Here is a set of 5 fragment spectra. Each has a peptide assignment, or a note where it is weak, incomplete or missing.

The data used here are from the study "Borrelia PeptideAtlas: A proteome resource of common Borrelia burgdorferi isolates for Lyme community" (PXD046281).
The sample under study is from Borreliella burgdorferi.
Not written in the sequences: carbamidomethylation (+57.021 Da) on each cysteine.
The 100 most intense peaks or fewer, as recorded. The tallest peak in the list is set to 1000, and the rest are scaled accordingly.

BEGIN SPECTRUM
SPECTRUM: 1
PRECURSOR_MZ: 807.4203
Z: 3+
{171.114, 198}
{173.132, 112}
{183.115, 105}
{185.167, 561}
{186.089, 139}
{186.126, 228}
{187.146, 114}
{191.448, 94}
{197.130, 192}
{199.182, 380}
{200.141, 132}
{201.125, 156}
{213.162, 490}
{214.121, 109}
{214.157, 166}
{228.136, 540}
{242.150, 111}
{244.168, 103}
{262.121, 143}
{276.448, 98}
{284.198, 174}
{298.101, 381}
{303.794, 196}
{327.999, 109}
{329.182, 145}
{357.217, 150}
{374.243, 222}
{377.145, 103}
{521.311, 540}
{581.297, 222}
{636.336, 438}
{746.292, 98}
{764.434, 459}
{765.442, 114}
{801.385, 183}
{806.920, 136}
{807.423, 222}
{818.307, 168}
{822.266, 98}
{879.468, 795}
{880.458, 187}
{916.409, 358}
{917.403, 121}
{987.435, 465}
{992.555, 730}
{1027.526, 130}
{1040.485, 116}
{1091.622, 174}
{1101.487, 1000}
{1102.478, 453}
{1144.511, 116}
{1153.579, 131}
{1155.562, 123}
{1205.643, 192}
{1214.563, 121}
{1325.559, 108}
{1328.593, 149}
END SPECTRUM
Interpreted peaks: y3 374.243, y4 521.311, y5 636.336, y6 764.434, y7 879.468, y8 992.555, y9 1091.622, y10 1205.643, b2 171.114, b3 284.198, b5 581.297, b7 801.385, b8 916.409, b9 987.435, b10 1101.487, b11 1214.563, b12 1328.593, y3-NH3 357.217, internal VL-CO 185.167, internal AN 186.089, internal NV-CO 186.126, internal NL-CO 200.141, internal VL 213.162, internal NV 214.121, internal NL 228.136, internal FN 262.121, internal CH 298.101, internal DFN 377.145, y6 isotope 765.442, y7 isotope 880.458, b8 isotope 917.403, b10 isotope 1102.478
Candidate: GLICHGYDANLNVLDKDFNLK with an M+1 precursor 99%
Elemental formula: C107H167N29O33S | Bond coverage: 15 of 20

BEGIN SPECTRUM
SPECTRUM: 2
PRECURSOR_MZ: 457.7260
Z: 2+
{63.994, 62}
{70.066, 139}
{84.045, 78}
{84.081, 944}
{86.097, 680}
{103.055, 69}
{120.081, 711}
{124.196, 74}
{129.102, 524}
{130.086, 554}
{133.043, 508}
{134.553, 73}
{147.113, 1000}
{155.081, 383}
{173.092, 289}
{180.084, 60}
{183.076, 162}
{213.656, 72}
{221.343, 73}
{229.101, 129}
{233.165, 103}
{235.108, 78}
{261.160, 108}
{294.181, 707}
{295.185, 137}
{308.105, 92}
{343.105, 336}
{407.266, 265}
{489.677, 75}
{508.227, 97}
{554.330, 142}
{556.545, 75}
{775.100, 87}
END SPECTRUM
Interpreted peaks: y1 147.113, y2 294.181, y3 407.266, y4 554.330, y1-H2O 129.102, y1-NH3 130.086, b2-H2O 183.076, b3-H2O 343.105, a2 173.092, internal FL-CO 233.165, internal FL 261.160, internal CF 308.105, immonium E-H2O 84.045, immonium K-NH3 84.081, immonium L/I 86.097, immonium F 120.081, immonium C(cam) 133.043, y2 isotope 295.185
Candidate: EACFLFK 99%
Elemental formula: C43H63N9O11S | Bond coverage: 4 of 6

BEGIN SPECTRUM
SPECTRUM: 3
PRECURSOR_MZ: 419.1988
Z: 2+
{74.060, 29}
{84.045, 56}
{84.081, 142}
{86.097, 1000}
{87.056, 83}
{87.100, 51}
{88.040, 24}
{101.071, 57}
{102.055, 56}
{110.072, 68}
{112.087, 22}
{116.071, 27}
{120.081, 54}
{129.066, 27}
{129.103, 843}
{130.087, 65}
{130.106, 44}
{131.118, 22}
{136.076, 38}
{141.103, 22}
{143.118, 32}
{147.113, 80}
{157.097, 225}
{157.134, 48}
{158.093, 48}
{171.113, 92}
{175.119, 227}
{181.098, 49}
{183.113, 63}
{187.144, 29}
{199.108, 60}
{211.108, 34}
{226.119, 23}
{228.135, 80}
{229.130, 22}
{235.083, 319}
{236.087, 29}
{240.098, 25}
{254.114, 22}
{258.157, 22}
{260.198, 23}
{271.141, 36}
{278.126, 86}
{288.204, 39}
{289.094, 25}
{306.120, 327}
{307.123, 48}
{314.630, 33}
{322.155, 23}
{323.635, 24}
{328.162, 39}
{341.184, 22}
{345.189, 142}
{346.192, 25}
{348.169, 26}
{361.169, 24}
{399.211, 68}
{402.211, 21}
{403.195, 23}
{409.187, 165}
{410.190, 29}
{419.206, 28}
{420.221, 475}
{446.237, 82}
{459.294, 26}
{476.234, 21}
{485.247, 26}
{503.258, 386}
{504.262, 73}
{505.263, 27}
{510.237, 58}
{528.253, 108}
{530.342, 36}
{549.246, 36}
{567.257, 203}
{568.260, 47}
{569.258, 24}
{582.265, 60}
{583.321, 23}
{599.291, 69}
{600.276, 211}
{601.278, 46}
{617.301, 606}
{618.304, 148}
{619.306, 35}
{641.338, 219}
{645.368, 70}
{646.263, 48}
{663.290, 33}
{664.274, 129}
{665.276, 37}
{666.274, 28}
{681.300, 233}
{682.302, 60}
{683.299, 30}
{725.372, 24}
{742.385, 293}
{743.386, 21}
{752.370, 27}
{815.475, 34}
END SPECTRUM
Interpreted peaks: y1 175.119, y2 322.155, y3 409.187, y4 510.237, y5 567.257, y6 681.300, y1-NH3 158.093, y2-CH4SO 258.157, y3-CH4SO 345.189, y4-CH4SO 446.237, y5-CH4SO 503.258, y5-H2O 549.246, y6-CH4SO 617.301, y6-H2O 663.290, y6-NH3 664.274, immonium T 74.060, immonium L/I 86.097, immonium N 87.056, immonium R-NH3 112.087, immonium L/I isotope 87.100, y3-CH4SO isotope 346.192, y3 isotope 410.190, y5-CH4SO isotope 504.262, y5-CH4SO 2nd isotope 505.263, y5 isotope 568.260, y5 2nd isotope 569.258, y6-CH4SO isotope 618.304, y6-CH4SO 2nd isotope 619.306, y6-NH3 isotope 665.276, y6-NH3 2nd isotope 666.274, y6 isotope 682.302, y6 2nd isotope 683.299
Candidate: (ac)-LNGTSM(ox)R with an M+1 precursor 90%
Elemental formula: C32H57N11O13S | Bond coverage: 6 of 6

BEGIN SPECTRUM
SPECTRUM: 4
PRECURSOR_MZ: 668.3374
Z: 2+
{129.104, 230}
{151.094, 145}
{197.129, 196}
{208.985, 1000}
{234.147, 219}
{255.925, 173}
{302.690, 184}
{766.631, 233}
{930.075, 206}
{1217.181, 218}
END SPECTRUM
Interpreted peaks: no assignments
Candidate: no confident match

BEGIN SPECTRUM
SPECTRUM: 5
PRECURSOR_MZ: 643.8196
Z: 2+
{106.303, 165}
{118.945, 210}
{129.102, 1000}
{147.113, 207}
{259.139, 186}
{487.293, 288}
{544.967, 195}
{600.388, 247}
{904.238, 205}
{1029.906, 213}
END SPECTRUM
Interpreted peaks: no assignments
Candidate: unassigned